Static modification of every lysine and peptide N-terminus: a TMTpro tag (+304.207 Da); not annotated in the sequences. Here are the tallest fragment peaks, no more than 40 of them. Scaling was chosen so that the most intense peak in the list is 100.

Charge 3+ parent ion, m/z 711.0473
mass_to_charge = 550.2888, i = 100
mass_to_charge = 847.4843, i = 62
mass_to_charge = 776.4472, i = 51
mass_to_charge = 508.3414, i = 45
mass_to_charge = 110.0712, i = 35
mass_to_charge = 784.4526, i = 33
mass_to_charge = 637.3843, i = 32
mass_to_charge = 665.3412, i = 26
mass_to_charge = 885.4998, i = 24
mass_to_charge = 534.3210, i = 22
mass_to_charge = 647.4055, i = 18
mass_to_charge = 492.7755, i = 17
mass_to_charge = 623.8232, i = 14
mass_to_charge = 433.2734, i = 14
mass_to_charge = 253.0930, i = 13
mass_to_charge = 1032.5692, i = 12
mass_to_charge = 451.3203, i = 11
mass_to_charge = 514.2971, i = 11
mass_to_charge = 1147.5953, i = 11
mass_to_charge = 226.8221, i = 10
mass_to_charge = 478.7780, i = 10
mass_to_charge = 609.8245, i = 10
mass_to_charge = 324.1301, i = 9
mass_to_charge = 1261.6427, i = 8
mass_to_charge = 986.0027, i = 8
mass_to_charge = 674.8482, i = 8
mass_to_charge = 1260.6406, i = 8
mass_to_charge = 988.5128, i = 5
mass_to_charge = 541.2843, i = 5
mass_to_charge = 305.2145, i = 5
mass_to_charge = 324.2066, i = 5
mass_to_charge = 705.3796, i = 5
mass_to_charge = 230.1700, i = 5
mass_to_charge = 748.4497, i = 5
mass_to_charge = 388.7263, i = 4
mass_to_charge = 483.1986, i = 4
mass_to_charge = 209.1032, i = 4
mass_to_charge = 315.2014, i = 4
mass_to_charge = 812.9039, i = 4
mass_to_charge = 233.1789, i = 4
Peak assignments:
ion	m/z
imm. H	110.0712
int. AH	209.1032
int. HD	253.0930
intact tag	305.2145
int. AHD	324.1301
b1+	433.2734
y1+	451.3203
b6++	492.7755
y2+	508.3414
b2+	534.3210
b7-H2O++	541.2843
b7++	550.2888
b8++	623.8232
y3+	637.3843
b3+	647.4055
b9-H2O++	665.3412
precursor-NH3+++	705.3796
a4+	748.4497
b4+	776.4472
y4+	784.4526
b5+	847.4843
y5+	885.4998
y6+	1032.5692
y7+	1147.5953
Plausible peptides:
1. QTIEAHDFTFEGK (99%)
Modifications: only the fixed ones; Calculated mass: 2130.1243 Da; Precursor error: -2.0 ppm; Bonds covered: 12 of 12; Species: Bdellovibrio bacteriovorus; Observed mass: 2130.120 Da; Residues whose order the peaks leave open: none

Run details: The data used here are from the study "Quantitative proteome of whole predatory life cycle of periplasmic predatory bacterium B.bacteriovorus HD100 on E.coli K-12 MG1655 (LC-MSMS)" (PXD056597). Source species: Bdellovibrio bacteriovorus HD100. Experimental condition: strain: HD100 and K-12 MG1655; material: cell pellet; genotype: wild type; medium: Ca/HEPES buffer. Proteolysis: trypsin. These spectra were measured on Orbitrap Fusion Lumos.